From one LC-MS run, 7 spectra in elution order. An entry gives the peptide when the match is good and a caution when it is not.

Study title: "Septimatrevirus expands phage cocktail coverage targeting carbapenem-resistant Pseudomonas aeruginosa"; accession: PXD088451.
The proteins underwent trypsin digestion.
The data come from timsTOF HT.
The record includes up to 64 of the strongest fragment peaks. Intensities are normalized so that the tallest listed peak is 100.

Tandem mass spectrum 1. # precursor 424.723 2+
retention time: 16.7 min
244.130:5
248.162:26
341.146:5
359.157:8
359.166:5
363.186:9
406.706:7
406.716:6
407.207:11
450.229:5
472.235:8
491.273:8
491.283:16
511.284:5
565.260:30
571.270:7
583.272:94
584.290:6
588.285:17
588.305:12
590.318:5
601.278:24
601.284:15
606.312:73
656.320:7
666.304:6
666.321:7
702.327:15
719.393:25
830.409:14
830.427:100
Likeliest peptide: ELDKDTK, 98%
Chemical formula: C35H61N9O15; Calculated monoisotopic mass: 847.4287 Da; Bonds covered: 6 of 6
Identified fragments:
ion	m/z
int(DK)	244.13
y(2)+	248.16
int(DKD)	359.16
y(3)+	363.19
y(4)+	491.28
b(5)-H2O+	583.27
y(5)-H2O+	588.31
b(5)+	601.28
y(5)+	606.31
b(6)+	702.33
y(6)+	719.39

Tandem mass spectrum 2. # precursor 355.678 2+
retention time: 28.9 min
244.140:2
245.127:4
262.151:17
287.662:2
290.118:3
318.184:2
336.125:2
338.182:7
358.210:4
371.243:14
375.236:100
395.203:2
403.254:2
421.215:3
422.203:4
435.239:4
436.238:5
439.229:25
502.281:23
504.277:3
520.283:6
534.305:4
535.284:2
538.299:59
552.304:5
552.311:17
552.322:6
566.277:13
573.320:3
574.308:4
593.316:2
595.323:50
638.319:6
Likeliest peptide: not identified

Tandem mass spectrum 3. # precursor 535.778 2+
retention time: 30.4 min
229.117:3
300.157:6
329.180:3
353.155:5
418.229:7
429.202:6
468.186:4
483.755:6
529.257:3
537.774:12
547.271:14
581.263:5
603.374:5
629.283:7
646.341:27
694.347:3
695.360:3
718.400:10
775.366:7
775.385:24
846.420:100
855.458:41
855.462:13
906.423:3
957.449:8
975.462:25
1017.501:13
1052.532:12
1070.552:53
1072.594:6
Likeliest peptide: SQHDLLTEK, 90%
Chemical formula: C45H75N13O17; Calculated monoisotopic mass: 1069.5404 Da; Bonds covered: 5 of 8
Identified fragments:
ion	m/z
b(3)+	353.16
b(4)+	468.19
y(8)-NH3++	483.76
b(5)+	581.26
y(5)+	603.37
b(6)+	694.35
y(6)+	718.40
y(7)+	855.46
b(8)-H2O+	906.42
precursor+	1070.55

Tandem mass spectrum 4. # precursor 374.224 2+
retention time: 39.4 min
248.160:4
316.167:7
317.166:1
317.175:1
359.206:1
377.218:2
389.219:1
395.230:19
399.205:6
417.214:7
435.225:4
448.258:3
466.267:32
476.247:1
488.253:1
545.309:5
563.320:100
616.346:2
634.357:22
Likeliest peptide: LAPAFTK, 95%
Chemical formula: C36H58N8O9; Calculated monoisotopic mass: 746.4327 Da; Bonds covered: 5 of 6; Protein match: Internal (Core) protein (A0A6M4B765)
Identified fragments:
ion	m/z
y(2)+	248.16
int(PAF)	316.17
y(3)-H2O+	377.22
y(3)+	395.23
int(PAFT)	417.21
y(4)-H2O+	448.26
y(4)+	466.27
y(5)-H2O+	545.31
y(5)+	563.32
y(6)-H2O+	616.35
y(6)+	634.36

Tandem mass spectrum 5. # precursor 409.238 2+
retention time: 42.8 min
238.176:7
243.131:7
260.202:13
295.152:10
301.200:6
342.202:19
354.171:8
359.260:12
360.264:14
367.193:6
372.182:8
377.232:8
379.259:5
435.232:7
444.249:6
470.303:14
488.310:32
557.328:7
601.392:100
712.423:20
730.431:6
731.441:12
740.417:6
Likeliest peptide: SEIEVIK, 90%
Chemical formula: C36H64N8O13; Calculated monoisotopic mass: 816.4593 Da; Bonds covered: 5 of 6
Identified fragments:
ion	m/z
y(2)+	260.20
y(5)++	301.20
int(IEV)	342.20
y(3)+	359.26
y(4)-H2O+	470.30
y(4)+	488.31
y(5)+	601.39
y(6)-H2O+	712.42
y(6)+	730.43

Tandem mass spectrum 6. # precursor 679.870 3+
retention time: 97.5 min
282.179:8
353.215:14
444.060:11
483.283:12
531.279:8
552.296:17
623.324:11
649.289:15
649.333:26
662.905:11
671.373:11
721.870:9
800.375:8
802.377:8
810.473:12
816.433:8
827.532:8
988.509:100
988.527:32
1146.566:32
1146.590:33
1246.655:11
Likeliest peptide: no confident match

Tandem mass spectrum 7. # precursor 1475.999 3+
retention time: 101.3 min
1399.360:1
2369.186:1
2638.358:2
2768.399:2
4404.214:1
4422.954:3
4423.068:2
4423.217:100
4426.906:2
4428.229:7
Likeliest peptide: unknown